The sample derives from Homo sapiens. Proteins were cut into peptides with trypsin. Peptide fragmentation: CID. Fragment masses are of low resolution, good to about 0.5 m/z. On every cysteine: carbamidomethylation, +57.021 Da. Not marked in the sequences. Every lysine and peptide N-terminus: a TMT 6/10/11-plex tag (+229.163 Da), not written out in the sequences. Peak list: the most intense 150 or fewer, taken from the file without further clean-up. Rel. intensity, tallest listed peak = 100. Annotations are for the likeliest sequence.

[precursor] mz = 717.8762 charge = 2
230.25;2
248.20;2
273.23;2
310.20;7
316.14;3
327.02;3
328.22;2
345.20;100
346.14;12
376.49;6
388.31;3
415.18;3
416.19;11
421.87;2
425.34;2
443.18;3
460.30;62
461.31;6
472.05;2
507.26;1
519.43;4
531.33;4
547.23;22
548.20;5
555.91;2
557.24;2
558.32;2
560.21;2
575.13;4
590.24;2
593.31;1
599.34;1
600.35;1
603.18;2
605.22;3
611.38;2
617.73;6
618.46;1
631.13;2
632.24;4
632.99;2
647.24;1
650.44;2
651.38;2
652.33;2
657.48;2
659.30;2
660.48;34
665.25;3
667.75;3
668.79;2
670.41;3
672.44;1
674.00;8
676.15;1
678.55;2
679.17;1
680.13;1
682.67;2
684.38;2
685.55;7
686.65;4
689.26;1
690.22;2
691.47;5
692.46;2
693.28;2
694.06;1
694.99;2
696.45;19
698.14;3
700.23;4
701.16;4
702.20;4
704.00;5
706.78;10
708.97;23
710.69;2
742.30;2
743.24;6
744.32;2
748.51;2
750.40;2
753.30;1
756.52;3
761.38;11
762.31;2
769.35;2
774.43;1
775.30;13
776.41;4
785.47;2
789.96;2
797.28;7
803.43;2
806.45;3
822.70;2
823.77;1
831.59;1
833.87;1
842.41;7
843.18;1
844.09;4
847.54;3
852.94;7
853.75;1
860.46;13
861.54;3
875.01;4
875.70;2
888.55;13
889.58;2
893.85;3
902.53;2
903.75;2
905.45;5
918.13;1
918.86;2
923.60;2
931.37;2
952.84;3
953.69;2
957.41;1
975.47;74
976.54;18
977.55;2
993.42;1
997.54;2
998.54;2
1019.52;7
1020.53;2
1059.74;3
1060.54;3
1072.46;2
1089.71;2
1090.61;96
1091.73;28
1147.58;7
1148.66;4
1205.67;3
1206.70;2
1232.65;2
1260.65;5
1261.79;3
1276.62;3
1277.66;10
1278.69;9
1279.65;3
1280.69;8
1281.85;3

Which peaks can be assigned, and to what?
460.30 -> y(4) | 775.30 -> y(7) | 888.55 -> y(8) | 1019.52 -> y(9) | 1090.61 -> y(10) | 416.19 -> b(2) | 547.23 -> b(3) | 660.48 -> b(4) | 761.38 -> b(5) | 860.46 -> b(6) | 975.47 -> b(7) | 1147.58 -> b(9) | 1260.65 -> b(10) | 443.18 -> y(4)-NH3 | 557.24 -> y(5)-H2O | 842.41 -> b(6)-H2O | 345.20 -> y(3) or b(1) | 708.97 -> p-H2O(2+) | 461.31 -> y(4) isotope | 548.20 -> b(3) isotope | 762.31 -> b(5) isotope | 776.41 -> y(7) isotope | 861.54 -> b(6) isotope | 889.58 -> y(8) isotope | 976.54 -> b(7) isotope | 1020.53 -> y(9) isotope | 1091.73 -> y(10) isotope | 1148.66 -> b(9) isotope | 1261.79 -> b(10) isotope

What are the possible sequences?
DAMITVDDGIR
Assignment confidence: 99%

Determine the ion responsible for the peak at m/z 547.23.
The ion observed at m/z 547.23 is b(3). It represents the first 3 residues (DAM), charge 1+.